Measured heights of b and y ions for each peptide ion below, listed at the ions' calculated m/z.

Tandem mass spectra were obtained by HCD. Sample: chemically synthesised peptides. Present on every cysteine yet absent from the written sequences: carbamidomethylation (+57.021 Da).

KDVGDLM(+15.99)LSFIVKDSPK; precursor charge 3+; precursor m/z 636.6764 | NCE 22
673.388|0.200 y6
789.416|0.200 b14²⁺
832.950|0.400 y15²⁺
890.464|1.000 y16²⁺

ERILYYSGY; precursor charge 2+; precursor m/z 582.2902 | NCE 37
182.081|1.000 y1
239.103|0.500 y2
286.151|0.170 b2
326.135|0.080 y3
399.235|0.090 b3
512.319|0.270 b4
675.382|0.570 b5
838.446|0.210 b6
925.478|0.140 b7
982.499|0.200 b8

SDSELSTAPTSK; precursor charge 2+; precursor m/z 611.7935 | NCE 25
147.113|0.010 y1
203.066|0.200 b2
234.145|0.040 y2
290.098|0.110 b3
335.193|0.020 y3
402.727|0.020 y8²⁺
419.141|0.240 b4
432.245|0.440 y4
503.282|0.190 y5
510.764|0.050 y10²⁺
532.225|0.160 b5
604.330|0.300 y6
619.257|0.040 b6
691.362|1.000 y7
720.305|0.010 b7
791.342|0.030 b8
804.446|0.520 y8
933.489|0.110 y9
1020.521|0.180 y10

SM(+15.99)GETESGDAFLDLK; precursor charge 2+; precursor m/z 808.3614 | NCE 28
147.113|0.180 y1
235.075|0.950 b2
260.197|0.410 y2
292.096|0.320 b3
375.224|0.380 y3
421.139|0.390 b4
488.308|0.280 y4
522.186|0.090 b5
635.376|0.260 y5
651.229|0.100 b6
706.413|0.330 y6
738.261|0.050 b7
764.845|0.060 y14²⁺
821.440|0.110 y7
878.462|0.480 y8
910.309|0.030 b9
965.494|0.920 y9
981.347|0.040 b10
1094.536|0.480 y10
1128.415|0.030 b11
1195.584|0.890 y11
1241.499|0.030 b12
1324.627|0.120 y12
1356.526|0.050 b13
1381.648|1.000 y13

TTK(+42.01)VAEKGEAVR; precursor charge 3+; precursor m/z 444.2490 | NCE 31
175.119|0.080 y1
203.103|0.170 b2
272.160|0.220 b5²⁺
274.187|0.040 y2
330.195|0.210 y6²⁺
345.224|0.230 y3
373.208|0.070 b3
394.717|0.080 y7²⁺
429.240|0.020 b8²⁺
430.235|0.550 y8²⁺
472.277|0.030 b4
474.267|0.110 y4
479.769|0.660 y9²⁺
531.289|0.940 y5
543.314|0.010 b5
564.822|1.000 y10²⁺
615.346|0.410 y11²⁺
659.383|0.330 y6
788.426|0.200 y7
859.463|0.510 y8
958.532|0.180 y9

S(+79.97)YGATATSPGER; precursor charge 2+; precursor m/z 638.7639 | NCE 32
175.119|0.100 y1
331.069|0.190 b2
388.090|0.250 b3
458.236|0.350 y4
545.268|0.320 y5
646.315|0.690 y6
717.353|0.650 y7
818.400|1.000 y8
889.437|0.810 y9
946.459|0.560 y10

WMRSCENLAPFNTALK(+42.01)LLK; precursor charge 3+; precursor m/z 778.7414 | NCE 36
147.113|0.190 y1
187.144|0.020 y3²⁺
260.197|0.130 y2
373.281|0.130 y3
425.670|0.070 b6²⁺
482.692|0.210 b7²⁺
539.234|0.160 b8²⁺
543.386|0.270 y4
593.863|0.120 y10²⁺
656.471|0.190 y5
721.291|0.070 b5
727.508|0.170 y6
828.555|0.170 y7
850.333|0.350 b6
942.598|0.340 y8
964.376|1.000 b7
1077.460|0.200 b8
1089.667|0.200 y9
1148.498|0.450 b9
1186.719|0.590 y10
1257.757|0.030 y11

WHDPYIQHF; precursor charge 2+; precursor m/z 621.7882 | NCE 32
166.086|0.170 y1
303.145|0.870 y2
324.146|1.000 b2
431.204|0.120 y3
439.172|0.490 b3
528.749|0.180 y8²⁺
539.249|0.060 b8²⁺
544.288|0.110 y4
699.289|0.100 b5
804.404|0.810 y6
812.373|0.120 b6
919.431|0.260 y7
940.431|0.200 b7
1056.490|0.080 y8

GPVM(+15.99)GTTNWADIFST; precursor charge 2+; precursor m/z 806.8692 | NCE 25
120.066|0.070 y1
155.081|0.050 b2
207.098|0.330 y2
254.150|0.140 b3
354.166|0.330 y3
401.185|0.120 b4
458.207|0.030 b5
467.250|0.060 y4
559.254|0.110 b6
582.277|0.040 y5
653.314|0.040 y6
660.302|0.070 b7
960.424|0.140 b9
1031.462|0.140 b10
1054.484|0.020 y9
1146.488|1.000 b11
1212.553|0.020 y11
1259.573|0.610 b12
1359.589|0.030 y12
1406.641|0.200 b13

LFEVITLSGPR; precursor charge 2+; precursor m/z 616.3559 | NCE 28
261.160|0.650 b2
272.172|0.030 y2
329.193|0.230 y3
372.224|0.010 y7²⁺
390.202|0.560 b3
416.225|0.300 y4
486.280|0.010 y9²⁺
489.271|0.310 b4
529.309|0.240 y5
559.814|0.040 y10²⁺
602.355|0.060 b5
630.357|0.830 y6
703.403|0.030 b6
743.441|1.000 y7
816.487|0.010 b7
842.509|0.570 y8
903.519|0.010 b8
971.552|0.930 y9
1118.620|0.080 y10

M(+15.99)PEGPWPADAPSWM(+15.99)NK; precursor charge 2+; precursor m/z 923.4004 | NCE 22
147.113|0.022 y1
245.095|0.167 b2
261.156|0.100 y2
374.138|0.211 b3
408.191|0.100 y3
431.159|0.156 b4
528.212|0.022 b5
566.758|0.033 y10²⁺
594.270|0.033 y4
708.324|0.067 y12²⁺
714.292|0.389 b6
736.835|0.200 y13²⁺
778.355|0.422 y6
801.356|0.300 y14²⁺
849.392|0.467 y7
849.883|0.144 y15²⁺
882.381|0.178 b8
964.419|0.144 y8
997.408|0.333 b9
1035.456|0.022 y9
1068.446|0.289 b10
1132.509|1.000 y10
1252.530|0.022 b12
1318.589|0.022 y11
1415.641|0.222 y12
1438.610|0.067 b13
1472.663|0.311 y13
1585.645|0.022 b14
1601.705|0.033 y14

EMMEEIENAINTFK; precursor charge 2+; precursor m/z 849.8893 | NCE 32
147.113|0.253 y1
261.090|1.000 b2
294.181|0.149 y2
392.131|0.115 b3
395.229|0.184 y3
509.272|0.506 y4
521.173|0.115 b4
622.356|0.241 y5
650.216|0.046 b5
693.393|0.172 y6
807.436|0.333 y7
936.479|0.644 y8
1049.563|0.529 y9
1077.423|0.034 b9
1178.605|0.379 y10
1307.648|0.333 y11
1438.688|0.172 y12

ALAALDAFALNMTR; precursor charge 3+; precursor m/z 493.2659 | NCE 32
175.119|0.250 y1
185.128|0.550 b2
256.166|0.300 b3
317.671|0.100 y5²⁺
327.203|0.150 b4
407.207|0.300 y3
521.250|1.000 y4
555.314|0.200 b6
626.351|0.250 b7
634.334|0.650 y5
705.371|0.650 y6
773.419|0.150 b8
852.440|0.250 y7
923.477|0.200 y8
1038.504|0.300 y9